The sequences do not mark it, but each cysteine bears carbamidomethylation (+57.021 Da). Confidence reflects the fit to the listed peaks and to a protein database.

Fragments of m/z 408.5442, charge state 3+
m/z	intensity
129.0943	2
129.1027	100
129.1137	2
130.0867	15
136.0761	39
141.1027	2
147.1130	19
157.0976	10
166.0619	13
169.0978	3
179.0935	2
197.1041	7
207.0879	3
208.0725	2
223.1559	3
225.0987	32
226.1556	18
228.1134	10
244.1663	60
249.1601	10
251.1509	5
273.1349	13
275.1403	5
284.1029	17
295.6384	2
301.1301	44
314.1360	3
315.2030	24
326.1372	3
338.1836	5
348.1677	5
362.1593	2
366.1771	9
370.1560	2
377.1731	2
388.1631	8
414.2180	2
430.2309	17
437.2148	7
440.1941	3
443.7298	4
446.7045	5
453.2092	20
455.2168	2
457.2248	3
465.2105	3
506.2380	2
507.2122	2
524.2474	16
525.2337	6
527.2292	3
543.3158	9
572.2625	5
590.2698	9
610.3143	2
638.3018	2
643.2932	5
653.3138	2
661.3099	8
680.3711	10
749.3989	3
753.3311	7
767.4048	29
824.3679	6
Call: [Carbamyl]-IYHSHIDAPK (confidence 85%)
Modified residues: carbamylation on the N-terminus | Calculated mass: 1222.6095 Da | Share of listed intensity explained: 76% | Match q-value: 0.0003 | Source protein: Ceruloplasmin (CP, P00450) | Location: 178-187 | Taxon: Homo sapiens | Observed mass: 1222.611 Da
Identified fragments: 129.10 is a1; 130.09 is y1-NH3; 136.08 is imm Y; 141.10 is internal AP-CO; 147.11 is y1; 157.10 is b1; 169.10 is internal AP; 197.10 is internal HS-CO; 207.09 is internal HS-H2O; 223.16 is internal HI-CO; 225.10 is internal HS; 226.16 is y2-H2O; 244.17 is y2; 251.15 is internal HI; 273.13 is internal YH-CO; 301.13 is internal YH; 315.20 is y3; 338.18 is internal SHI; 362.16 is internal HSH; 366.18 is internal HID; 388.16 is internal YHS; 430.23 is y4; 437.21 is internal HIDA; 443.73 is y8-H2O^2; 453.21 is internal SHID; 455.22 is b7^2; 457.22 is b3; 543.32 is y5; 680.37 is y6; 749.40 is y7-H2O; 767.40 is y7

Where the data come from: Material from Homo sapiens was analysed. The sample: material: serum; clinical group: HLA-conferred type 1 diabetes risk. Proteolysis was carried out with trypsin. MS/MS on Q Exactive HF, fragmentation by HCD.